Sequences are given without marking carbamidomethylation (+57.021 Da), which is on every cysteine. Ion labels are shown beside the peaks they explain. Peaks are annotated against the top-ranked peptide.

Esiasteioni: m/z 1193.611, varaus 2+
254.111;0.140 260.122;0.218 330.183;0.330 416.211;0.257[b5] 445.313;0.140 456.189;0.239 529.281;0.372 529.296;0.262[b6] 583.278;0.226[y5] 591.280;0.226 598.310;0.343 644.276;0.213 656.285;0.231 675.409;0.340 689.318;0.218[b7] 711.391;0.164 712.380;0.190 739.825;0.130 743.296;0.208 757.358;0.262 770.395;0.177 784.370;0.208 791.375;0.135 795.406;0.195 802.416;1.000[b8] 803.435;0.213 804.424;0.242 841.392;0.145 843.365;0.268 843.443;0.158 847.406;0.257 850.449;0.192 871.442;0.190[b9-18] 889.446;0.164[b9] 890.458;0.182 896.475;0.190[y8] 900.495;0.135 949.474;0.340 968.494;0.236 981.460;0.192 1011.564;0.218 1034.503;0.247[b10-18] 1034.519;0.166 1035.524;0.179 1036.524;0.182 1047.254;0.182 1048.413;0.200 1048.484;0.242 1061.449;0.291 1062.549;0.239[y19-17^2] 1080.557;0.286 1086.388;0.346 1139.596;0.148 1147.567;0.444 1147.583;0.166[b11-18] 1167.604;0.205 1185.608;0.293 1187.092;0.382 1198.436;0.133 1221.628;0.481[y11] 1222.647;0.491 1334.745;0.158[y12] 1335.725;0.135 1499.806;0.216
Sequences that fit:
* ASSAVLCLSYLPDILVTGTYDK, probability 90%
PTMs: only the fixed ones
Calculated monoisotopic mass: 2385.2138 Da
Cleavages seen: 9 of 21
Protein match: F-box/WD repeat-containing protein 9 (FBXW9, Q5XUX1)
Residues: 265-286
Species: Homo sapiens
Measured neutral mass: 2385.207 Da

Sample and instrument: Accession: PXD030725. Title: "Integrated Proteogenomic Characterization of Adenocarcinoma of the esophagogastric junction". The sample analysed here came from Homo sapiens. Sample details: material: esophagogastric junction tissue. Proteolysis was carried out with trypsin. Note that the instrument was autoflex.